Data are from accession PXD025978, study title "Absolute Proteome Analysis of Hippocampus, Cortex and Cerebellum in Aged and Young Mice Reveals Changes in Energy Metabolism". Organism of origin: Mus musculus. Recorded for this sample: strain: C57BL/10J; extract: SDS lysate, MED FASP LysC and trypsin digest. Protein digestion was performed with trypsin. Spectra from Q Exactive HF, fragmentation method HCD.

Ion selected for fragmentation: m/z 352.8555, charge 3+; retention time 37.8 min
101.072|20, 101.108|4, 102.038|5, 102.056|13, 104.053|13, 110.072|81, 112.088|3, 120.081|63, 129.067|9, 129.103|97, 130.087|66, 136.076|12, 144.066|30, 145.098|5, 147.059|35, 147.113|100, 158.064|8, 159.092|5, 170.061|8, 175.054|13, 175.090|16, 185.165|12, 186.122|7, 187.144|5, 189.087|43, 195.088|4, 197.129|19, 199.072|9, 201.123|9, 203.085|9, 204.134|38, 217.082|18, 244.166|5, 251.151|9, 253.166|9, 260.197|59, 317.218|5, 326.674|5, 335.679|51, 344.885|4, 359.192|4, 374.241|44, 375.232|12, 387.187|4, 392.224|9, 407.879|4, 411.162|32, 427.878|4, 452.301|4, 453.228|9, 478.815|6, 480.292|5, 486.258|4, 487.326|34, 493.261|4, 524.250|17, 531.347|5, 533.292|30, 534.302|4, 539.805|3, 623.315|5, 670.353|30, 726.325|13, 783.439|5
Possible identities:
- ACVIHGTDLK 99%
Mods: none
Monoisotopic mass: 1055.5434 Da
Mass error: +1.2 ppm
Intensity explained: 61%
Bonds covered: 7 of 9
Organism: Mus musculus
Residues whose order the peaks leave open: G6-D8
Marked peaks:
101.108	Imm-K
110.072	Imm-H
129.103	y(1)-18
130.087	y(1)-17
147.059	a(2)
147.113	y(1)
175.054	b(2)
175.090	internal CV-28
189.087	internal TD-28
195.088	internal HG
199.072	internal TD-18
203.085	internal CV
217.082	internal TD
251.151	internal IH
260.197	y(2)
326.674	y(6)-18(2+)
335.679	y(6)(2+)
387.187	internal GTDL
392.224	y(7)(2+)
411.162	internal HGTD
453.228	internal CVIH
493.261	y(9)(2+)
533.292	y(5)
670.353	y(6)
783.439	y(7)